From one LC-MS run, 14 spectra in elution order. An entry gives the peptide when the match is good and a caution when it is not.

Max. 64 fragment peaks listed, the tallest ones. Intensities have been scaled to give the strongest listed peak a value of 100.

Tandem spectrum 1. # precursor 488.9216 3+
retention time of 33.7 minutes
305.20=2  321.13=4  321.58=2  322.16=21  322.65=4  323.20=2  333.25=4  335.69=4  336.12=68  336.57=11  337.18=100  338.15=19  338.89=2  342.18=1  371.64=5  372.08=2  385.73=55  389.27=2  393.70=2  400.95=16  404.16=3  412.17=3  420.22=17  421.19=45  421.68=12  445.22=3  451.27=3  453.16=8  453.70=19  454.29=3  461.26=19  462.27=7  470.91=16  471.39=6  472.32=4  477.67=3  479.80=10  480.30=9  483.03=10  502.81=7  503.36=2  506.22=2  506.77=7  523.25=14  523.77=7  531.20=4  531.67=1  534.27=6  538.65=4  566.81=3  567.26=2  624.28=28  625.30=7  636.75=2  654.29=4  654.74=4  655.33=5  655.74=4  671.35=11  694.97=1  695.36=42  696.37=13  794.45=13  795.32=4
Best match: [TMTpro]-DGGHVAYGAGTR, 0.99
Molecular formula: C56[13C]7H98N18[15N]2O20; Organism: Streptomyces formicae; Residues whose order the peaks leave open: G10-R12
Explained peaks: {"y3": 333.25, "y4": 404.16, "y5": 461.26, "y6": 624.28, "y7": 695.36, "y8": 794.45, "y11^2": 523.25, "b1": 420.22, "b3": 534.27, "b4": 671.35, "b4^2": 336.12, "b5^2": 385.73, "b6^2": 421.19, "b7^2": 502.81, "b9^2": 566.81, "prec-H2O^3": 483.03, "y5 isotope": 462.27, "y6 isotope": 625.30, "y7 isotope": 696.37, "y8 isotope": 795.32}

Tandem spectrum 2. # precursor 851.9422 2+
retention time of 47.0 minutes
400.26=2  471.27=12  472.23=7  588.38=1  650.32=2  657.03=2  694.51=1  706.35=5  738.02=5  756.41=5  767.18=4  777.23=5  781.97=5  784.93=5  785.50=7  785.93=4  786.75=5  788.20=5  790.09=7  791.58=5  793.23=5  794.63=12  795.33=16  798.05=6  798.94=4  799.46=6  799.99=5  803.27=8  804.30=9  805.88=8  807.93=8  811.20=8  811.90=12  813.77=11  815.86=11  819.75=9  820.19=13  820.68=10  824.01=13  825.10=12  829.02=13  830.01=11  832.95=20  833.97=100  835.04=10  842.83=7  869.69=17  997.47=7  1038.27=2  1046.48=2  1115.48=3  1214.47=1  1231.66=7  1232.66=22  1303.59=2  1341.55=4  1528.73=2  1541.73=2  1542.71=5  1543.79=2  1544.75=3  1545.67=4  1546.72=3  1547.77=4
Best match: [TMTpro]-GPESEAAVADAPAGR at M+1, 0.70
Explained peaks: {"y4": 400.26, "y5": 471.27, "y8": 756.41, "b3": 588.38, "b5": 804.30, "b10": 1231.66}

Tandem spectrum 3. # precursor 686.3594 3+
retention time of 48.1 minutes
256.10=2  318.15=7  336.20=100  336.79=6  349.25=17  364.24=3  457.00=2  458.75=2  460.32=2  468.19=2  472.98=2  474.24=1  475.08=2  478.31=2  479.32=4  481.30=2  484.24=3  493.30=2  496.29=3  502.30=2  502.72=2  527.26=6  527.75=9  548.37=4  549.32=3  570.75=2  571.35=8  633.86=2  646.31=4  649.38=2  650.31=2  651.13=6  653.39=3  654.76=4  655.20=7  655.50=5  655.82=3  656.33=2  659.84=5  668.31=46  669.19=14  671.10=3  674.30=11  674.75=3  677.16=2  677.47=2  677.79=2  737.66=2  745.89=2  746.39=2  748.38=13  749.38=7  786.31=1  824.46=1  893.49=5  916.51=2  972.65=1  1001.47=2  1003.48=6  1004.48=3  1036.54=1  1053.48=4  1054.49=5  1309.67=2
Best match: [TMTpro]-SEQVPASPGADGSTPVPR at M+1, 0.85
Molecular formula: C81[13C]7H143N23[15N]2O31; Organism: Streptomyces formicae; Residues whose order the peaks leave open: S1-V4, P5-S7, P8-R18
Explained peaks: {"y11": 1053.48, "y11^2": 527.75, "y14^2": 654.76, "b4": 748.38, "b7": 1003.48, "a1": 364.24, "a2": 493.30, "b4 isotope": 749.38, "b7 isotope": 1004.48}

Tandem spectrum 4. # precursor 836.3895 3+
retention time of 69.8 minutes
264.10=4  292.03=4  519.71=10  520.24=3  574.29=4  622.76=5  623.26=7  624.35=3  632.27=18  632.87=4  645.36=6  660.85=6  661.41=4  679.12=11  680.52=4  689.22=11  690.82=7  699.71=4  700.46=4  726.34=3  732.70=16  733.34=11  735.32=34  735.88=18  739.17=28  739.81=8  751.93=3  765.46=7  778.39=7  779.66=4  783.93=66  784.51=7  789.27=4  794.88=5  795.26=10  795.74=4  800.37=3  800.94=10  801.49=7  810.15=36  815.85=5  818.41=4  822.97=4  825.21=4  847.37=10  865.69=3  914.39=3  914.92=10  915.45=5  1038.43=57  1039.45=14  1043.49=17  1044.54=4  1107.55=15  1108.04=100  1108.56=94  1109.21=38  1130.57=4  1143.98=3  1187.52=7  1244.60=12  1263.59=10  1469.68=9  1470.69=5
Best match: [TMTpro]-PGWSDPVSGGPGAPYVDC[Carbamidomethyl]DNR, 0.99
Molecular formula: C102[13C]7H160N28[15N]2O36S; Organism: Streptomyces formicae; Residues whose order the peaks leave open: P1-W3, S4-D5, P6-V7, P11-G12, D17-R21
Explained peaks: {"y5": 679.12, "y6": 778.39, "y8": 1038.43, "y8^2": 519.71, "y11": 1263.59, "y11^2": 632.27, "y12^2": 660.85, "y13^2": 689.22, "y14^2": 732.70, "b3": 645.36, "b5": 847.37, "b7": 1043.49, "b8": 1130.57, "b9": 1187.52, "b10": 1244.60, "b10^2": 622.76, "b12^2": 699.71, "b13": 1469.68, "b13^2": 735.32, "b14^2": 783.93, "b16^2": 914.92, "b12-H2O^2": 690.82, "b13-H2O^2": 726.34, "y8 isotope": 1039.45, "b7 isotope": 1044.54, "b13 isotope": 1470.69}

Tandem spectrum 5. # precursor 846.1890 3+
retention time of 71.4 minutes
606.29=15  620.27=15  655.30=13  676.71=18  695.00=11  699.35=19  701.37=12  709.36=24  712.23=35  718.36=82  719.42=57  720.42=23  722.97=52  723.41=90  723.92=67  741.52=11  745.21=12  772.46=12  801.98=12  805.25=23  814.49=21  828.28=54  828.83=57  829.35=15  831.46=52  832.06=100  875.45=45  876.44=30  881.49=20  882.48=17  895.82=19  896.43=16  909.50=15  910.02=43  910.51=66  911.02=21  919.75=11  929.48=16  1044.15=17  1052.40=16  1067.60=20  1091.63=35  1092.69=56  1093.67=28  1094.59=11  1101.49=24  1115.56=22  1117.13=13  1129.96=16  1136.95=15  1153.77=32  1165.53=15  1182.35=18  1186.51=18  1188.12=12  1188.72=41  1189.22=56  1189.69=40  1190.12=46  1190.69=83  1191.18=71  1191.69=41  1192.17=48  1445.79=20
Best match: [TMTpro]-VTALADK[TMTpro]HPLYPGLK[TMTpro] at M+1, 0.35
Explained peaks: {"y4": 718.36, "y5": 881.49, "y7": 1091.63, "y9^2": 831.46, "b6": 875.45, "b8^2": 723.41, "b10^2": 828.28, "b11^2": 910.02, "y4-NH3": 701.37, "b6 isotope": 876.44}

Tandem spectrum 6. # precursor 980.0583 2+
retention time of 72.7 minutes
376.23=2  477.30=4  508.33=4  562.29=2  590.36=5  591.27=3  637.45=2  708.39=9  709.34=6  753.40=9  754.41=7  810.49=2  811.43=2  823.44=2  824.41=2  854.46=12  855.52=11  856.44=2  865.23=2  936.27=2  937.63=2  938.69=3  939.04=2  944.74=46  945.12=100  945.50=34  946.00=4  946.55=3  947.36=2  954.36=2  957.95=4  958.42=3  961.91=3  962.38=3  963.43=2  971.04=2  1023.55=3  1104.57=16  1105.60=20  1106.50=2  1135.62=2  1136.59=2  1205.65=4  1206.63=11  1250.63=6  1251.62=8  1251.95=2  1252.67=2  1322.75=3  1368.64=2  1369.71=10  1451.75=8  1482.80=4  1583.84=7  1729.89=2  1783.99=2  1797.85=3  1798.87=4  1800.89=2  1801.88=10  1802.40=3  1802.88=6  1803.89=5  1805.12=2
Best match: [TMTpro]-ATLYTPALDAEGK[TMTpro] at M+1, 0.90
Molecular formula: C76[13C]14H146N16[15N]4O27; Organism: Streptomyces formicae; Residues whose order the peaks leave open: P6-L8, G12-K13
Explained peaks: {"y2": 508.33, "y3": 637.45, "y4": 708.39, "y5": 823.44, "y8": 1104.57, "y9": 1205.65, "y10": 1368.64, "b1": 376.23, "b2": 477.30, "b3": 590.36, "b4": 753.40, "b5": 854.46, "b8": 1135.62, "b9": 1250.63, "a3": 562.29, "b8 isotope": 1136.59}

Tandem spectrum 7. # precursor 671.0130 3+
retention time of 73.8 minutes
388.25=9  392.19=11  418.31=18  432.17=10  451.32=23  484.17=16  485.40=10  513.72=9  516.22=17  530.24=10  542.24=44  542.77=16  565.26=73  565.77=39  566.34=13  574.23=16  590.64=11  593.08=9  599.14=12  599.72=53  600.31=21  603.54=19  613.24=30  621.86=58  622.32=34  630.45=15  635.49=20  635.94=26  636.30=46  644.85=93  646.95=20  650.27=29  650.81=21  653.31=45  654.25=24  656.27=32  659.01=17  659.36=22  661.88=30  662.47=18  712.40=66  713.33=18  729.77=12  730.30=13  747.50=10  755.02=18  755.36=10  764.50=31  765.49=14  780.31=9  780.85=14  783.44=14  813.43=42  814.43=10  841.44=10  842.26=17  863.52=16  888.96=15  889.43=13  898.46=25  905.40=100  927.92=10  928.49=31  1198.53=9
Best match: [TMTpro]-IFFTN[Deamidated]GGADAVEHATR, 0.95
Molecular formula: C83[13C]7H136N22[15N]2O28; Organism: Streptomyces formicae; Residues whose order the peaks leave open: F3-T4, G7-A8, A10-V11, H13-R16
Explained peaks: {"y4": 484.17, "y5": 613.24, "y7": 783.44, "y7^2": 392.19, "y8": 898.46, "y10^2": 513.72, "y11^2": 542.24, "y12": 1198.53, "y12^2": 599.72, "b1": 418.31, "b2": 565.26, "b4": 813.43, "b5": 928.49, "b12^2": 764.50, "b12-H2O^2": 755.36, "y13^2 or b10^2": 650.27, "y6 or b3": 712.40, "b4 isotope": 814.43}

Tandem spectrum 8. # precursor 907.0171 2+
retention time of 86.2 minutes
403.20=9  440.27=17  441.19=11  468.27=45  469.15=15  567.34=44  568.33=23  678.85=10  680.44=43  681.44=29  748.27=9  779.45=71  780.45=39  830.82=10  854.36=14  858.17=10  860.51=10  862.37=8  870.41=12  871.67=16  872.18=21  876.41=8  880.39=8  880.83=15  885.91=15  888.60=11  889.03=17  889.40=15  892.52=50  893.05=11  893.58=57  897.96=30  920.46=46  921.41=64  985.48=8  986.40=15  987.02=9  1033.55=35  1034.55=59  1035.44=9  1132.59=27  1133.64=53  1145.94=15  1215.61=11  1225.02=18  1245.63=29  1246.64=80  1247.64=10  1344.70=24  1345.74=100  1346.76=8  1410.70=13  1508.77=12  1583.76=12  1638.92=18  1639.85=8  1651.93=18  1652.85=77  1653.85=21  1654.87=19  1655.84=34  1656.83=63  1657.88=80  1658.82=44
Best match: [TMTpro]-YVLVLPQYEVER at M+1, 0.95
Molecular formula: C79[13C]7H135N17[15N]2O23; Organism: Streptomyces formicae; Residues whose order the peaks leave open: P6-E9, E11-R12
Explained peaks: {"y3": 403.20, "y7": 920.46, "y8": 1033.55, "y9": 1132.59, "y10": 1245.63, "y11": 1344.70, "b1": 468.27, "b2": 567.34, "b3": 680.44, "b4": 779.45, "b5": 892.52, "b10": 1508.77, "a1": 440.27, "b1 isotope": 469.15, "b4 isotope": 780.45}

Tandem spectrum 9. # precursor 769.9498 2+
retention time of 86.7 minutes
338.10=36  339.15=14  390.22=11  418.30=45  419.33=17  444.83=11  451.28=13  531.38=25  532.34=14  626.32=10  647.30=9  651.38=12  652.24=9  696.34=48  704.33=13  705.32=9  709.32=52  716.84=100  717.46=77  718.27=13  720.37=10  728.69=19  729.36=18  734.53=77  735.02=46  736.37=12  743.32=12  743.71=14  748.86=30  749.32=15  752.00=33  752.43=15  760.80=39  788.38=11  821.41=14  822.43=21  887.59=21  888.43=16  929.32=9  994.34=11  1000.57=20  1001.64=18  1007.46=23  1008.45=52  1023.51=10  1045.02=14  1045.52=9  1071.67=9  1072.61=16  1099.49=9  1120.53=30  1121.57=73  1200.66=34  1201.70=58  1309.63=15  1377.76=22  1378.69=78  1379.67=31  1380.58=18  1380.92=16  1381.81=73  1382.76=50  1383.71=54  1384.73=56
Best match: [TMTpro]-LIGEAVLAEYR at M+1, 0.99
Molecular formula: C64[13C]7H117N15[15N]2O20; Organism: Streptomyces formicae; Residues whose order the peaks leave open: G3-E4, Y10-R11
Explained peaks: {"y2": 338.10, "y5": 651.38, "y7": 821.41, "y9": 1007.46, "y10": 1120.53, "b1": 418.30, "b2": 531.38, "b4": 717.46, "b5": 788.38, "b6": 887.59, "b7": 1000.57, "b8": 1071.67, "b9": 1200.66, "a1": 390.22, "b1 isotope": 419.33, "b4 isotope": 718.27}

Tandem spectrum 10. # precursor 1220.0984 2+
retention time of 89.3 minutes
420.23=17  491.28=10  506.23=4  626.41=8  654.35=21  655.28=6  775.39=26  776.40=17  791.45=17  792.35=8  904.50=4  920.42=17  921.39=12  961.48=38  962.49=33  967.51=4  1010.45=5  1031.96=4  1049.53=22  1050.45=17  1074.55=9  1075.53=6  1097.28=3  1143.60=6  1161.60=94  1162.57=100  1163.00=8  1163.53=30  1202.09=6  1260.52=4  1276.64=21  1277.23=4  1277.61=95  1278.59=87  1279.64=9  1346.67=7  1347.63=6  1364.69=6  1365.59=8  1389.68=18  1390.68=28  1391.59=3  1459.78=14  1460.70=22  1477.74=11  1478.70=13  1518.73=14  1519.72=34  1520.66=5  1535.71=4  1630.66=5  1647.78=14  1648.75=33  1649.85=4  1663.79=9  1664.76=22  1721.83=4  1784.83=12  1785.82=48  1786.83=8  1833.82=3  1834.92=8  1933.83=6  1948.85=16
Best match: [TMTpro]-DAYHEELDSIGEGLVEMAR at M+1, 0.99
Molecular formula: C98[13C]7H165N25[15N]2O37S; Residues whose order the peaks leave open: G13-L14, E16-R19
Explained peaks: {"y4": 506.23, "y7": 775.39, "y8": 904.50, "y9": 961.48, "y10": 1074.55, "y11": 1161.60, "y12": 1276.64, "y13": 1389.68, "y14": 1518.73, "y15": 1647.78, "y16": 1784.83, "y18^2": 1010.45, "b1": 420.23, "b2": 491.28, "b3": 654.35, "b4": 791.45, "b5": 920.42, "b6": 1049.53, "b7": 1162.57, "b8": 1277.61, "b9": 1364.69, "b10": 1477.74, "b12": 1663.79, "b14": 1833.82, "y11-H2O": 1143.60, "b9-H2O": 1346.67, "b10-H2O": 1459.78, "b10-NH3": 1460.70, "a3": 626.41, "b3 isotope": 655.28, "b4 isotope": 792.35, "b5 isotope": 921.39, "b6 isotope": 1050.45, "y10 isotope": 1075.53, "b8 isotope": 1278.59}

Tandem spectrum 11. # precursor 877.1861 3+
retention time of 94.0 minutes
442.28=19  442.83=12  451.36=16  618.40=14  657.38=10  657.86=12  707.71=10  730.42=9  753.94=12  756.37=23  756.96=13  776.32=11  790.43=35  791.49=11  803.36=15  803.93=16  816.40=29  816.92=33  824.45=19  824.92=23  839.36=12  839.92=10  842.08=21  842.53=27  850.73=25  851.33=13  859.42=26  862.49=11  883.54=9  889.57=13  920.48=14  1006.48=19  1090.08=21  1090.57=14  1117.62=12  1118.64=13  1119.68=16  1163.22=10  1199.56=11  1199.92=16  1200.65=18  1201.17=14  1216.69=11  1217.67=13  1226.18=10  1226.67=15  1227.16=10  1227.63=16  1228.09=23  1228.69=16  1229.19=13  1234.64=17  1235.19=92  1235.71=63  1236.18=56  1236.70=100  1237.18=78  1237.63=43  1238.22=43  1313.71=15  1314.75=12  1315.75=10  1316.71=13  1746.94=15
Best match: [TMTpro]-SLIGDVVEVVNSN[Deamidated]DK[TMTpro]K[TMTpro], 0.70 or [TMTpro]-SLIGDVVEVVN[Deamidated]SNDK[TMTpro]K[TMTpro], 0.10 or [TMTpro]-SLIGDVVEVVNSNDK[TMTpro]K[TMTpro] at M+1, 0.10
Organism: Streptomyces formicae
Explained peaks (top candidate): {"y1": 451.36, "y2": 883.54, "y2^2": 442.28, "y5": 1200.65, "y7^2": 707.71, "y8^2": 756.96, "y11^2": 920.48, "y13^2": 1006.48, "y15^2": 1119.68, "b3": 618.40, "b5": 790.43, "b6": 889.57, "b8": 1117.62, "b9": 1216.69, "b13^2": 816.92, "b14": 1746.94, "b15^2": 1090.08, "b4-H2O": 657.38, "b5 isotope": 791.49}

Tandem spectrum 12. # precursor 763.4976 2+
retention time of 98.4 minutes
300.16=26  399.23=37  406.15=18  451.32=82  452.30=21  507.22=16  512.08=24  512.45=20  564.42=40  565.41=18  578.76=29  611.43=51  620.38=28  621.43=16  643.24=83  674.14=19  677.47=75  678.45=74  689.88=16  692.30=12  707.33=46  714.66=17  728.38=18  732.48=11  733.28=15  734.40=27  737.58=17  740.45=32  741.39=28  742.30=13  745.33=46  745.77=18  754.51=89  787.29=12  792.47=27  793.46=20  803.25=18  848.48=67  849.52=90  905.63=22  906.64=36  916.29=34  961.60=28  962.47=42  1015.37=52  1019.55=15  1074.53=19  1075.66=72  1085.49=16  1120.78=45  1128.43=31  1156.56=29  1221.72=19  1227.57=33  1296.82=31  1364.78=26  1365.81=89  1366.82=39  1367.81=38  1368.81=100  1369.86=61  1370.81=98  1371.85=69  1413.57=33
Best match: [TMTpro]-TTLLDLLK[TMTpro] at M+1, 0.99
Molecular formula: C58[13C]14H127N11[15N]4O19; Organism: Streptomyces formicae; Residues whose order the peaks leave open: none
Explained peaks: {"y1": 451.32, "y2": 564.42, "y3": 677.47, "y4": 792.47, "y5": 905.63, "b1": 406.15, "b2": 507.22, "b3": 620.38, "b4": 733.28, "b5": 848.48, "b6": 961.60, "b7": 1074.53, "y1 isotope": 452.30, "y2 isotope": 565.41}

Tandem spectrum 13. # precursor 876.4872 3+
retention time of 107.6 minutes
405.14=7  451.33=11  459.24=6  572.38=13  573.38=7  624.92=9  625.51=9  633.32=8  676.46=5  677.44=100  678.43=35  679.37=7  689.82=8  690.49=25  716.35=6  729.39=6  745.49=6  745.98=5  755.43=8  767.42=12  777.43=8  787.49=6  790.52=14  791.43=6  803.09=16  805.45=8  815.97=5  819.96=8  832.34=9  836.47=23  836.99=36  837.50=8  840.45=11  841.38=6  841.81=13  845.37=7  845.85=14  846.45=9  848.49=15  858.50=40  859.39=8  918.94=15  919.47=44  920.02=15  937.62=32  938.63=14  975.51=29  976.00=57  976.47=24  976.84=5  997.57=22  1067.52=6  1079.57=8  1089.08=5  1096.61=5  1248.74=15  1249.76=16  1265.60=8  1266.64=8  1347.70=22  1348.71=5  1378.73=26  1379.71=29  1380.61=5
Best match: [TMTpro]-MTAEVADGWLPTLFIPEK[TMTpro] at M+1, 0.99
Molecular formula: C110[13C]14H194N22[15N]4O33S; Organism: Streptomyces formicae; Residues whose order the peaks leave open: M1-V5, A6-D7, P11-L13, P16-E17
Explained peaks: {"y1": 451.33, "y3": 677.44, "y4": 790.52, "y5": 937.62, "y8": 1248.74, "y11^2": 803.09, "b5": 836.47, "b8": 1079.57, "b9": 1265.60, "b9^2": 633.32, "b10": 1378.73, "b10^2": 689.82, "b13^2": 845.85, "b14^2": 919.47, "b15^2": 976.00, "b11-H2O^2": 729.39, "y3 isotope": 678.43, "y4 isotope": 791.43, "y5 isotope": 938.63}

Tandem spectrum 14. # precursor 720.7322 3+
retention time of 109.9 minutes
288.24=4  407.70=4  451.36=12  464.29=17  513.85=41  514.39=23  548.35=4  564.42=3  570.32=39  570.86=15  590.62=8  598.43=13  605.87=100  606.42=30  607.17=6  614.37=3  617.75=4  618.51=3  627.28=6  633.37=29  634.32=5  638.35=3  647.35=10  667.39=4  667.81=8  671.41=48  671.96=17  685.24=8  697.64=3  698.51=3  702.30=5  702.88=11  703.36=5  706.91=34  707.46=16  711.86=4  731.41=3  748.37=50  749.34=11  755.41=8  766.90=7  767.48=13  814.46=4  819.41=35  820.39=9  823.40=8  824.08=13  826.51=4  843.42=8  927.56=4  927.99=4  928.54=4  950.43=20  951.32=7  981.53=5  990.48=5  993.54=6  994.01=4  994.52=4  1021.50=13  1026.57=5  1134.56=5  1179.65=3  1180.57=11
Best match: [TMTpro]-PGNVAALVLAMADPTM[Oxidation]LR, 0.99
Molecular formula: C88[13C]7H163N23[15N]2O27S2; Organism: Streptomyces formicae; Residues whose order the peaks leave open: P1-A6, P14-M16
Explained peaks: {"y2": 288.24, "y5": 633.37, "y6": 748.37, "y7": 819.41, "y8": 950.43, "y9": 1021.50, "y10": 1134.56, "b6": 814.46, "b7": 927.56, "b7^2": 464.29, "b8": 1026.57, "b8^2": 513.85, "b9^2": 570.32, "b10^2": 605.87, "b11^2": 671.41, "b12^2": 706.91, "b17^2": 993.54, "y6-NH3": 731.41, "b13-H2O^2": 755.41, "b16-H2O^2": 927.99, "y5 isotope": 634.32, "y6 isotope": 749.34, "y7 isotope": 820.39, "y8 isotope": 951.32}

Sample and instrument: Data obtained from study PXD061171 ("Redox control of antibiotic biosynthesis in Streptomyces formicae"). Sample species: Streptomyces formicae. The digestion used trypsin. Note that the data were acquired on Orbitrap Eclipse with CID fragmentation. Fragments were measured at unit resolution, so match them within 0.5 m/z.